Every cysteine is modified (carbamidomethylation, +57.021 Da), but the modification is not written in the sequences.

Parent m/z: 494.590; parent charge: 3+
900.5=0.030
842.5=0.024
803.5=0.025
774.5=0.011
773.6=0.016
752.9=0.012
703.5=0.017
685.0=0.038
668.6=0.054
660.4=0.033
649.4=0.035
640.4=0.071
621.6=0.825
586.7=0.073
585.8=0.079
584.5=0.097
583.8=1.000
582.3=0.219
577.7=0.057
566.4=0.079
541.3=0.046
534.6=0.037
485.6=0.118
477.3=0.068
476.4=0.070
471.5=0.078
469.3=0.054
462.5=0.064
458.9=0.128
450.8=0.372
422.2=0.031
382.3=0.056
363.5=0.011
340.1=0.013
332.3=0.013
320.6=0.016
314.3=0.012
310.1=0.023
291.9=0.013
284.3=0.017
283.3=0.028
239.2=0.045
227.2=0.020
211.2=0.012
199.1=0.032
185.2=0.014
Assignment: HM[Oxidation]ALLPYVK[Label:13C(6)15N(2)]EEQ
Probability correct: 0.98
Modified residues: oxidation on M2 and a heavy SILAC label on K9 | Elemental formula: C60[13C]6H104N14[15N]2O20S | Source protein: Small ribosomal subunit protein bS18 (rpsR, A6QE49) | Residues: 69-80 | Protein's organism: Staphylococcus aureus | Precursor neutral mass: 1480.748 Da
Peak identities:
ion	m/z
y4+	541.3
y5+	640.4
y6+	803.5
y7+	900.5
y7++	450.8
b4+	469.3
b5+	582.3
b7+	842.5
b8++	471.5
b11++	668.6

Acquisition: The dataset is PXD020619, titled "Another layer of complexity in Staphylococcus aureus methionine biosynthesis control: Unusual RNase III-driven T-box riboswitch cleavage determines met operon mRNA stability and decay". Organism of origin: Staphylococcus aureus subsp. aureus str. Newman. Sample details: strain: Newman; material: cells; medium: chemically defined medium without methionine; treatment: methionine addition after methionine deprivation; dose: 10 mM methionine. The sample was digested using trypsin. MS2 resolution: low (0.5 m/z tolerance).